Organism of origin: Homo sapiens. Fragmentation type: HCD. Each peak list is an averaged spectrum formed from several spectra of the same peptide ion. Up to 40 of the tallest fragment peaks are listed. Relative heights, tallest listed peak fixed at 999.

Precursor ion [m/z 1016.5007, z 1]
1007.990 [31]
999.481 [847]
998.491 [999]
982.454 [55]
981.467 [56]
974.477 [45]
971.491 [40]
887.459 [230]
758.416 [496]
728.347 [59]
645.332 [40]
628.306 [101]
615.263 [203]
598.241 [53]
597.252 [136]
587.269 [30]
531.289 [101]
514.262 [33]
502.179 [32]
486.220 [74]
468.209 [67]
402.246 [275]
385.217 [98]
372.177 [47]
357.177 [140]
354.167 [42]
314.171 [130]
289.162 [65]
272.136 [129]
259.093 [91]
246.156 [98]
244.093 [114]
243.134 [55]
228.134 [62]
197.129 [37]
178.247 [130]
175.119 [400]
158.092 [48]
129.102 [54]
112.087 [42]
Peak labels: 175.119 is y1 +R | 289.162 is y2 +N | 402.246 is y3 +L | 531.289 is y4 +E | 645.332 is y5 +N | 758.416 is y6 +I | 887.459 is y7 +E | 259.093 is b2 +EE | 372.177 is b3 +I | 486.220 is b4 +N | 615.263 is b5 +E | 728.347 is b6 +L | 514.262 is y4-NH3 | 628.306 is y5-NH3 | 468.209 is b4-H2O | 597.252 is b5-H2O | 598.241 is b5-NH3 | 587.269 is a5 | 998.491 is p-H2O | 999.481 is p-NH3 | 228.134 is int(IN) | 243.134 is int(EI) | 244.093 is int(NE) | 357.177 is int(EIN) | 112.087 is imm(R-NH3)
ID: EEINELNR
Est. probability: 0.99
Modified residues: none | Formula: C41H69N13O17 | Explained intensity: 82% | Bond coverage: 7 of 7 | Residues the ladder does not order: none